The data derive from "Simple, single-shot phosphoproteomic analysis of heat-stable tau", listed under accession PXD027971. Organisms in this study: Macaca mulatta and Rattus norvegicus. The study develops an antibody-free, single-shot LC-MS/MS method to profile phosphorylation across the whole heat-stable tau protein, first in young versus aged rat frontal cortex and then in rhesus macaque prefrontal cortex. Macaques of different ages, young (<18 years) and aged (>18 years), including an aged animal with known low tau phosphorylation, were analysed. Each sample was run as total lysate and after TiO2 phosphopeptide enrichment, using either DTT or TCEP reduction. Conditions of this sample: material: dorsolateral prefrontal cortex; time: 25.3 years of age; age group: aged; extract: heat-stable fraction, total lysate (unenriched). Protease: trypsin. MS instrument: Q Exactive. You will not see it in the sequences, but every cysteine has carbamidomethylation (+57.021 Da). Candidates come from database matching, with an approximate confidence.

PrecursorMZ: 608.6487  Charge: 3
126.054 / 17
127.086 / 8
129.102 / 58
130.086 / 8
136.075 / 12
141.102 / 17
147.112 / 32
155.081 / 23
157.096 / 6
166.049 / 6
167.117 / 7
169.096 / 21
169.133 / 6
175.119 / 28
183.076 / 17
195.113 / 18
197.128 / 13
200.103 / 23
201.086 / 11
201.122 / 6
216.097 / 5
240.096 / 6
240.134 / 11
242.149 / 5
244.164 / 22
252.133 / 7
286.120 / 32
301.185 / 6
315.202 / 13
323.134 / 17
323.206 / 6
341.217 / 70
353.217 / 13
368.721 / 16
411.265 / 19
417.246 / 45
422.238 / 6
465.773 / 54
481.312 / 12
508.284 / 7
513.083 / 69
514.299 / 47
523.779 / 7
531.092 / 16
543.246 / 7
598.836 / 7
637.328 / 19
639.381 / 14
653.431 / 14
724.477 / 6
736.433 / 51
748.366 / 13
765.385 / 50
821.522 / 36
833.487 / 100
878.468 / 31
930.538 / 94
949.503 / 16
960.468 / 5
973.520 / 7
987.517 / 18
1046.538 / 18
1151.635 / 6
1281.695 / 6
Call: AQTNQMAEEPAALKPPK
Confidence: 99%
Mods: none; Calculated mass: 1822.9247 Da; Backbone bonds with an ion: 8 of 16; From protein: Putative monooxygenase p33MONOX (KIAA1191, A0A1D5QAK4); Taxon: Macaca mulatta; Residues the ladder does not order: A1-Q2, T3-Q5, M6-E9, A12-K14
Ions assigned:
341.217,y3
129.102,y1-H2O
821.522,y8
147.112,y1
200.103,b2
244.164,y2
411.265,y8²⁺
183.076,b2-NH3
653.431,y6
130.086,y1-NH3
543.246,b5
724.477,y7
323.206,y3-H2O
1281.695,y12
Probably mixed in: NGPALQEAYVR (2+), giving y1 175.119, y4 508.284, y5 637.328, y6 765.385, y7 878.468, y8 949.503